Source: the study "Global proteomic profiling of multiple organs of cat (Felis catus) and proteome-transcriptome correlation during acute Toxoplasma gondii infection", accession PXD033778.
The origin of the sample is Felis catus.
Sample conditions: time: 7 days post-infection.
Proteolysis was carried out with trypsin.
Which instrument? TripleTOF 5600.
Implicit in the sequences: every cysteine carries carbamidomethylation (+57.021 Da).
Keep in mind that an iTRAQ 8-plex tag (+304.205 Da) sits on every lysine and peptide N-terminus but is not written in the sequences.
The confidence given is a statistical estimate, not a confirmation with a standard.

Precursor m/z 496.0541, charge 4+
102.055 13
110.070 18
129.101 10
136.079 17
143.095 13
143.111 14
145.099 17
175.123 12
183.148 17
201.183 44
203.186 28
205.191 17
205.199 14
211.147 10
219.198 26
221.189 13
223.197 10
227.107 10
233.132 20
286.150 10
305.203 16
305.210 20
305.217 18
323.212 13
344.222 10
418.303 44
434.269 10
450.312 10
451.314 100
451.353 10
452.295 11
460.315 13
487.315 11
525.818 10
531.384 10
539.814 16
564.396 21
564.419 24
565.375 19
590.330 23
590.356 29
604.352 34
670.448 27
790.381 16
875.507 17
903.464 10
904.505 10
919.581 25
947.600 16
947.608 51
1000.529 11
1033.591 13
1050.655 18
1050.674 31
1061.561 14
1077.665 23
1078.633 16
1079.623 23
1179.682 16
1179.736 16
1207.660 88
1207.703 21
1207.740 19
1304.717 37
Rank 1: LIRPYMEPILK
P(correct): 99%
Not ruled out: none found
Chemical formula: C79[13C]14H157N21[15N]2O21S | Calculated mass: 1980.2055 Da | Backbone bonds with an ion: 8 of 10 | Protein match: Serine/threonine-protein kinase mTOR (MTOR, A0ABI8AKT5) | Species: Felis catus | Neutral mass: 1980.187 Da | Order taken from the database: R3-Y5
Peak labels:
451.314	y1
564.396	y2
452.295	y5^2+
418.303	b1
531.384	b2
947.600	b5
1078.633	b6
539.814	b6^2+
1207.660	b7
604.352	b7^2+
1304.717	b8
1179.682	y7-18
590.330	y7-18^2+
670.448	b3-17
102.055	Imm-E
136.079	Imm-Y
305.210	tag ion